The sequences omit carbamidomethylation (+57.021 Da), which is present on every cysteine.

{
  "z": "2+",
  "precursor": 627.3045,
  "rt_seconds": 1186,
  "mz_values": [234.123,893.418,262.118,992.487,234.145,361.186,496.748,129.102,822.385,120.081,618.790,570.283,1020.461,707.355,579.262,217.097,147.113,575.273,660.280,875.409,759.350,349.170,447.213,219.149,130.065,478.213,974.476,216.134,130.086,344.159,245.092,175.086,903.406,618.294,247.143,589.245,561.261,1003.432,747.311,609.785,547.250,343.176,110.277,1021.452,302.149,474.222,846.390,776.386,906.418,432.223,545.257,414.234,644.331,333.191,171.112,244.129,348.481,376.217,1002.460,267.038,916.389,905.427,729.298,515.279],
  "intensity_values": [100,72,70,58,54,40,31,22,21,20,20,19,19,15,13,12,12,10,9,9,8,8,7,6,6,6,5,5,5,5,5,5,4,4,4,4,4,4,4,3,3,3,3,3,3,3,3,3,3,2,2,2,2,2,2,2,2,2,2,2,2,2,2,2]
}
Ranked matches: {"NFVADKTEDSK": "firm"}
Mass error: +0.7 ppm; Explained intensity: 87%; Cleavages seen: 10 of 10; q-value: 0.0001; Protein match: LysM domain-containing protein (AXG93_4443s1020, A0A176VVJ9); Species: Marchantia polymorpha; Stretches of unproven order: none
Annotated peaks:
120.081	imm F
129.102	y1-H2O
130.086	y1-NH3
147.113	y1
171.112	internal-VA
216.134	y2-H2O
219.149	internal-FV-CO
234.123	a2
234.145	y2
244.129	internal-DK
245.092	b2-NH3
247.143	internal-FV
262.118	b2
333.191	a3
343.176	b3-H2O
344.159	b3-NH3
349.170	y3
361.186	b3
414.234	internal-VADK
432.223	b4
447.213	y8 2+
478.213	y4
496.748	y9 2+
547.250	b5
570.283	y10 2+
579.262	y5
618.294	precursor-H2O 2+
618.790	precursor-NH3 2+
707.355	y6
776.386	b7
822.385	y7
875.409	y8-H2O
893.418	y8
905.427	b8
974.476	y9-H2O
992.487	y9
1002.460	b9-H2O
1003.432	b9-NH3
1020.461	b9

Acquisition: Sample organism: Marchantia polymorpha. Thalli with rhizoids ground, urea/DTT extraction, chloroform-methanol precipitation, trypsin digest; pooled library SCX StageTip fractionation; EASY-nLC 1200 C18 nanoLC, Q Exactive Plus, data-dependent Top15 HCD. Sample conditions: run type: fraction series; material: thallus with rhizoids; pooled conditions: Tak-1, Tak-2, Mpfer-1, Mpmri-1; extract: strong cation exchange fractionation; fraction: SCX fraction 7. Digestion of the proteins employed trypsin. MS/MS on Q Exactive Plus, fragmentation by HCD.